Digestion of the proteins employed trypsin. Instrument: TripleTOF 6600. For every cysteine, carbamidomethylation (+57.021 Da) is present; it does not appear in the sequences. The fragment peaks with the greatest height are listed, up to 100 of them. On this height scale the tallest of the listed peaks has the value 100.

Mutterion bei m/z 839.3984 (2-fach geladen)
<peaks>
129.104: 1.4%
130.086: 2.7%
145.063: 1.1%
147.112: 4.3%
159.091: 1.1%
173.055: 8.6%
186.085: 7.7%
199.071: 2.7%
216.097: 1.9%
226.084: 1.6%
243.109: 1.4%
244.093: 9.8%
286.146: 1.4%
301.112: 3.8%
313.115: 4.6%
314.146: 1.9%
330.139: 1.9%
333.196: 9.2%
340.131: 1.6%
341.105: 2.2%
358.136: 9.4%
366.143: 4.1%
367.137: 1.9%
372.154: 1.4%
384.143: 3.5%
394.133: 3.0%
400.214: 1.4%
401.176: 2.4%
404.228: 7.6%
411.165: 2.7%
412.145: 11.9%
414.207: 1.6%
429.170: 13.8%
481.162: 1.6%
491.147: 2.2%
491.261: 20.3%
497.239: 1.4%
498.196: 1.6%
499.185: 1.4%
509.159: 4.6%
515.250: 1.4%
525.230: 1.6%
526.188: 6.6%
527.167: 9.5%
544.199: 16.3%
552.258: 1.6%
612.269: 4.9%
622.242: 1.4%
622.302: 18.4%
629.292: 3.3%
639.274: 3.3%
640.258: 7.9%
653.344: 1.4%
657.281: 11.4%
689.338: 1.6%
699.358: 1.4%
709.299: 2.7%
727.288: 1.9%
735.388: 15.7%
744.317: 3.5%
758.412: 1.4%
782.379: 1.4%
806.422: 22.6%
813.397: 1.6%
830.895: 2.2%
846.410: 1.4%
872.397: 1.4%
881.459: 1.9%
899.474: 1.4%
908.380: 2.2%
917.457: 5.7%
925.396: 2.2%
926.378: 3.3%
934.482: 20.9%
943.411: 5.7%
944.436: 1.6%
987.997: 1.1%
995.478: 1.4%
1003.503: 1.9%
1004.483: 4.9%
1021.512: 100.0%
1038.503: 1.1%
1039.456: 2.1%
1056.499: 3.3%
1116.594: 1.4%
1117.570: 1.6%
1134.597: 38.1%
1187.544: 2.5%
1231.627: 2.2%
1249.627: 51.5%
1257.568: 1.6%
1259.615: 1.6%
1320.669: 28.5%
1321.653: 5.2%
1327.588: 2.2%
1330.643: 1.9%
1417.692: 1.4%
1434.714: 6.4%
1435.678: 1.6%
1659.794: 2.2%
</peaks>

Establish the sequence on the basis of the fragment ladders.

In neutral form, the 2+ precursor at m/z 839.3984 has a mass of 1676.782 Da.

y ladder from the C-terminus, baseline water + proton = 19.018:
y1 147.112: +128.094 = K
y2 333.196: +186.084 = W
y3 404.228: +71.032 = A
y4 491.261: +87.033 = S
y5 622.302: +131.041 = M
y6 735.388: +113.086 = L/I
y7 806.422: +71.034 = A
y8 934.482: +128.060 = Q
y9 1021.512: +87.030 = S
y10 1134.597: +113.085 = L/I
y11 1249.627: +115.030 = D
y12 1320.669: +71.042 = A
y13 1434.714: +114.045 = N
Delta (MH+ - last y): 243.08 = perhaps D + Q, or E + N (order unknown)

b series, read from the N-terminus, starting from a proton (1.007):
b2 173.055: +172.048 = perhaps D + G (order unknown)
b3 244.093: +71.038 = A
b4 358.136: +114.043 = N
b5 429.170: +71.034 = A
b6 544.199: +115.029 = D
b7 657.281: +113.082 = L/I
b8 744.317: +87.036 = S
b10 943.411: +199.094 = perhaps A + Q (order unknown)
b11 1056.499: +113.088 = L/I
b12 1187.544: +131.045 = M

Together the steps give {172.048}ANADLSQALMSAWK, with each open stretch written as its mass. L is written for L/I.

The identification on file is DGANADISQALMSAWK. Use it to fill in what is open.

172.048: DG, 172.048 by calculation
Its calculated mass is 1676.783 Da, and the precursor gives 1676.782.

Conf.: high, 99%
Peak labels: 1021.512 -> y9; 1249.627 -> y11; 1134.597 -> y10; 1320.669 -> y12; 806.422 -> y7; 934.482 -> y8; 491.261 -> y4; 622.302 -> y5; 544.199 -> b6; 735.388 -> y6; 429.170 -> b5; 412.145 -> b5-NH3; 657.281 -> b7; 244.093 -> b3; 527.167 -> b6-NH3; 358.136 -> b4; 333.196 -> y2; 173.055 -> b2; 640.258 -> b7-NH3; 186.085 -> internal AN; 404.228 -> y3; 526.188 -> b6-H2O; 1434.714 -> y13; 917.457 -> y8-NH3; 943.411 -> b10; 1004.483 -> y9-NH3; 147.112 -> y1; 301.112 -> internal NAD; 744.317 -> b8; 926.378 -> b10-NH3; 1056.499 -> b11; 629.292 -> a7; 639.274 -> b7-H2O; 130.086 -> y1-NH3; 411.165 -> b5-H2O; 1187.544 -> b12; 401.176 -> a5; 830.895 -> precursor-NH3^2+; 341.105 -> b4-NH3; 925.396 -> b10-H2O; 1231.627 -> y11-H2O; 1327.588 -> b14-H2O; 1039.456 -> b11-NH3; 330.139 -> a4; 1003.503 -> y9-H2O; 314.146 -> internal GANA; 216.097 -> a3; 727.288 -> b8-NH3; 1117.570 -> y10-NH3; 226.084 -> b3-H2O; 340.131 -> b4-H2O; 129.104 -> y1-H2O; 243.109 -> internal GAN; 372.154 -> internal ANAD; 1116.594 -> y10-H2O; 1417.692 -> y13-NH3; 159.091 -> W immonium; 145.063 -> a2